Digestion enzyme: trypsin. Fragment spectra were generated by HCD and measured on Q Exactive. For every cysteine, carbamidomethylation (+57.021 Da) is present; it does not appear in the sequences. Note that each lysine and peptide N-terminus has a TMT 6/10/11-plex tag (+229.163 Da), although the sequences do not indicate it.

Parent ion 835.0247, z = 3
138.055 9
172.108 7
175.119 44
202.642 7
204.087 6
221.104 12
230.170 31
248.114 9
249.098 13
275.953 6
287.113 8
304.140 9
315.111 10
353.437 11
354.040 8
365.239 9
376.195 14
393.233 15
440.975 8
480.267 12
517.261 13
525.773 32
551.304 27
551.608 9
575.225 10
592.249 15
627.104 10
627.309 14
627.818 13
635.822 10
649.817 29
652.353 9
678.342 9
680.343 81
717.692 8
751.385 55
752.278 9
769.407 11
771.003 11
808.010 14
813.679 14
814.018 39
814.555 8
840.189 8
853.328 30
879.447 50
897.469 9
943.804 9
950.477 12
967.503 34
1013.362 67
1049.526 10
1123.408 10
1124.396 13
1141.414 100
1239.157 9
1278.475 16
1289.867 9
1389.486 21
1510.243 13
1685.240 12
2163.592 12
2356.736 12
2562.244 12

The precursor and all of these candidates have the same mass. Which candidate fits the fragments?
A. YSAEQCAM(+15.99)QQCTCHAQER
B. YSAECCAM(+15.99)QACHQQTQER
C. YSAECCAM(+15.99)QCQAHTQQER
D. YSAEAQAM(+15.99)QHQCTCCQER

D
b and y ions matched: 5 for A, 5 for B, 5 for C and 14 for D.

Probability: 90%
Ions assigned: y1 175.119, cleaved tag 230.170, a1 365.239, b1 393.233, b2 480.267, b3 551.304, y4-NH3 575.225, y4 592.249, a4 652.353, b4 680.343, b5 751.385, y5 752.278, prec-CH4SO³⁺ 813.679, prec-CH4SO³⁺ isotope 814.018, y6 853.328, b6 879.447, b7 950.477, y7 1013.362, y8-H2O 1123.408, y8-NH3 1124.396, y8 1141.414, y9 1278.475